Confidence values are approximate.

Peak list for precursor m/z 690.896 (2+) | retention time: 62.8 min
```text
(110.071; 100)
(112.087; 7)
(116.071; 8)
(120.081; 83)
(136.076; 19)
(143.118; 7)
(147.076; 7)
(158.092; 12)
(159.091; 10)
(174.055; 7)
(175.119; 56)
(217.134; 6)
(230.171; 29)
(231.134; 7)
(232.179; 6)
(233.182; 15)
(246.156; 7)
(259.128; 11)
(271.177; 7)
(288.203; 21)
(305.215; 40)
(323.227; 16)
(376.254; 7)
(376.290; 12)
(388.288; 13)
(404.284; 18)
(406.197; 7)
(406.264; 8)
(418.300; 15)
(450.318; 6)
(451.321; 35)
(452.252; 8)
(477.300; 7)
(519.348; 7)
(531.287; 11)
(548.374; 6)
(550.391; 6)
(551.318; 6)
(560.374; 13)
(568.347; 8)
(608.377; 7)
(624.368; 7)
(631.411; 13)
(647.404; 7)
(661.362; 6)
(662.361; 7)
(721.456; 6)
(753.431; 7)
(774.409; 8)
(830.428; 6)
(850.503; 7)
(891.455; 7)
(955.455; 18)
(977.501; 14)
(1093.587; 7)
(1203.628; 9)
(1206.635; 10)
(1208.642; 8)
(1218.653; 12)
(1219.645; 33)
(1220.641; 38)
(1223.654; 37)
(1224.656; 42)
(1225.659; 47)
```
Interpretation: [TMTpro]-VFGLENELR 99%
Elemental formula: C56[13C]7H102N14[15N]2O18
Theoretical neutral mass: 1379.7734 Da
Matched intensity: 30%
Backbone bonds with an ion: 7 of 8
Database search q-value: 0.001
Organism: Homo sapiens
Precursor neutral mass: 1379.777 Da
Annotated peaks:
175.12 → y1 +R
288.20 → y2 +L
531.29 → y4 +NE
830.43 → y7 +GLE
977.50 → y8 +F
404.28 → b1 +[TMTpro]-V
608.38 → b3 +FG
721.46 → b4 +L
850.50 → b5 +E
1093.59 → b7 +NE
158.09 → y1-NH3
271.18 → y2-NH3
376.29 → a1
112.09 → R-NH3 immonium
120.08 → F immonium
305.22 → whole tag

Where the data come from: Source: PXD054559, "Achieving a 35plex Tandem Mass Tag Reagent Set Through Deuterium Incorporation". The biological material was derived from Homo sapiens. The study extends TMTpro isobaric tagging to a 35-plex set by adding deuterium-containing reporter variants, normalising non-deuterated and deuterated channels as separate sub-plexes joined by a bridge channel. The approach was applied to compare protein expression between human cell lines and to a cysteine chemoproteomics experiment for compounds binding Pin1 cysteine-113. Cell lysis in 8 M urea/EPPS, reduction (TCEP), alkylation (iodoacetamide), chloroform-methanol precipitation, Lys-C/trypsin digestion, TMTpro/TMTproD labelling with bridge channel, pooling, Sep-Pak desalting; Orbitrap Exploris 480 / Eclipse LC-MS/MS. Sample conditions: material: cells. Digest: trypsin. Fragmented by HCD.